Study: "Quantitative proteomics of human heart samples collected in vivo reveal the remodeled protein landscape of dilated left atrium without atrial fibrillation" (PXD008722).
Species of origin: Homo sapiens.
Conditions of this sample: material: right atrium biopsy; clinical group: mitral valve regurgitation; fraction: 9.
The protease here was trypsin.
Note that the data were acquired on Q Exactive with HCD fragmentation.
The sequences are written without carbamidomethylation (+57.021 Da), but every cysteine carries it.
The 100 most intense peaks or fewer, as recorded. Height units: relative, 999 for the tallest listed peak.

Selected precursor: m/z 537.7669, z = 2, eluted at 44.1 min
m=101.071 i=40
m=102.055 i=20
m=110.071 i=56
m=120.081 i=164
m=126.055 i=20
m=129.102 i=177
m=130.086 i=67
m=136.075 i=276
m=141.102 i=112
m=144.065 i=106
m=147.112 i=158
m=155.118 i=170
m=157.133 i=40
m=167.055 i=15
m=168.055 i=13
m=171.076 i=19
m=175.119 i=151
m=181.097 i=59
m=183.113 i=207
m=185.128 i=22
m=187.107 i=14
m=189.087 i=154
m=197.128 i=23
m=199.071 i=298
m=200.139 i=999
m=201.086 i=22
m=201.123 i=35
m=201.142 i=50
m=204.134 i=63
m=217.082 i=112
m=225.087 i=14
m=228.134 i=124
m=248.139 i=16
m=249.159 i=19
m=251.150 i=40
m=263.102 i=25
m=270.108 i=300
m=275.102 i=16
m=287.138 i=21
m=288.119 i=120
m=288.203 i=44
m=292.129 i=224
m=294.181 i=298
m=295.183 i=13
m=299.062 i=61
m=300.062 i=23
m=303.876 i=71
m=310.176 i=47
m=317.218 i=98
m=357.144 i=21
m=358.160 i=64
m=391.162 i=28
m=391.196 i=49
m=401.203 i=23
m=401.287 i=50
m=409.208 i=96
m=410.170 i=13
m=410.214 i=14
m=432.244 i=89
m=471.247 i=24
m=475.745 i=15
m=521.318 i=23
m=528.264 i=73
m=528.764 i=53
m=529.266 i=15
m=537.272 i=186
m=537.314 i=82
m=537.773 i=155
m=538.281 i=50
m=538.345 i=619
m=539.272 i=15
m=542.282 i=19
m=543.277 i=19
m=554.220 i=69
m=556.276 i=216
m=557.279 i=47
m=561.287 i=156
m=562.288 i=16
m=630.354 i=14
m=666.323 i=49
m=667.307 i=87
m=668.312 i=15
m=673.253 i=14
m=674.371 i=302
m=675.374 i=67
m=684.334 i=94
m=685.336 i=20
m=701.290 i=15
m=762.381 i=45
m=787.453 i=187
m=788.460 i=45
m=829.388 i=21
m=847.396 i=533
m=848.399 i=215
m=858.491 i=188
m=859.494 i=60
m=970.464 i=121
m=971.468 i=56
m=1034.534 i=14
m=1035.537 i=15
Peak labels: 147.112 is y1; 294.181 is y2; 409.208 is y3; 556.276 is y4; 684.334 is y5; 847.396 is y6; 228.134 is b2; 391.196 is b3; 666.323 is b5; 129.102 is y1-H2O; 130.086 is y1-NH3; 667.307 is y5-NH3; 829.388 is y6-H2O; 200.139 is a2; 391.162 is internal QFD; 410.170 is internal FDF; 554.220 is internal YQFD; 101.071 is Q immonium; 120.081 is F immonium; 136.075 is Y immonium; 201.142 is a2 M+1; 295.183 is y2 M+1; 410.214 is y3 M+1; 557.279 is y4 M+1; 668.312 is y5-NH3 M+1; 685.336 is y5 M+1; 848.399 is y6 M+1
Match: NIYQFDFK (near certain)
Molecular formula: C52H71N11O14
Cleavages seen: 6 of 7
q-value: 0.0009
Protein: Inositol polyphosphate-5-phosphatase A (INPP5A, Q14642)
Protein's organism: Homo sapiens
Measured neutral mass: 1073.519 Da
Order taken from the database: N1-I2